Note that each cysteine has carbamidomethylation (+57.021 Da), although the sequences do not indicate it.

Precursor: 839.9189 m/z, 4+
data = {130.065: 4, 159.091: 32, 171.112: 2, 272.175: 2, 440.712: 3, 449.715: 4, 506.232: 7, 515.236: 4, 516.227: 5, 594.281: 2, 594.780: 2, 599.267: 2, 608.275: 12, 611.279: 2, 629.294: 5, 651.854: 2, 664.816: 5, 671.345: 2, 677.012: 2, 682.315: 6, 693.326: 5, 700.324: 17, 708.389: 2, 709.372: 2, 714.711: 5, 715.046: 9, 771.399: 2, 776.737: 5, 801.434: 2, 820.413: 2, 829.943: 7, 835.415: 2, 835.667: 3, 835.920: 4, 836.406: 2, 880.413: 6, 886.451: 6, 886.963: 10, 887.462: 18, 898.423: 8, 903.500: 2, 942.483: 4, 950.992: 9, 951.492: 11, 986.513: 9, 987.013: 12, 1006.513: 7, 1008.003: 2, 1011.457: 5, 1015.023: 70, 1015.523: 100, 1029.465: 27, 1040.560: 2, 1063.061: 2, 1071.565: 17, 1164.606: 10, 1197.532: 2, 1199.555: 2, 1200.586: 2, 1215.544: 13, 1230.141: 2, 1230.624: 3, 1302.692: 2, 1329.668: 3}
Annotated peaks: y8 at 903.50, y9 +H at 1040.56, y11 +YV at 1302.69, y11^2+ at 651.85, y12^2+ +L at 708.39, y13^2+ +W at 801.43, y14^2+ +G at 829.94, y15^2+ +N at 886.96, y16^2+ +Q at 950.99, y17^2+ +A at 986.51, y18^2+ +G at 1015.02, y18^3+ at 677.01, y19^2+ +L at 1071.57, y19^3+ at 714.71, y20^2+ +W at 1164.61, y20^3+ at 776.74, y21^3+ +M at 820.41, y23^3+ +PT at 886.45, b8 at 629.29, b9 +A at 700.32, b11 +PT at 898.42, b12 +M at 1029.47, b13 +W at 1215.54, y16-NH3^2+ at 942.48, y18-NH3^2+ at 1006.51, y19-NH3^2+ at 1063.06, b8-H2O at 611.28, b9-H2O at 682.32, b11-H2O at 880.41, b12-H2O at 1011.46, b13-H2O at 1197.53, a2 at 171.11, parent-H2O^4+ at 835.42, parent-NH3^4+ at 835.67, int PTMW at 516.23, immonium W at 159.09, y19^3+ 13C at 715.05, parent-NH3^4+ 13C at 835.92, y15^2+ 13C at 887.46, y16^2+ 13C at 951.49, y17^2+ 13C at 987.01, y18^2+ 13C at 1015.52
Best candidate: PTGAGSSAAPTMWLGAQNGWLYVHSAVANWKK
Chance of being right: 90%
Also possible: none
Formula: C153H226N42O42S
Theoretical neutral mass: 3355.6561 Da
Mass error: -2.8 ppm
Source protein: C-Jun-amino-terminal kinase-interacting protein 3 (MAPK8IP3, Q9UPT6)
Taxon: Homo sapiens
Measured neutral mass: 3355.646 Da
Order taken from the database: P1-A8, P10-T11, Y22-V23, S25-K32

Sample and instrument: Organism of origin: Homo sapiens. Dissociation method: HCD.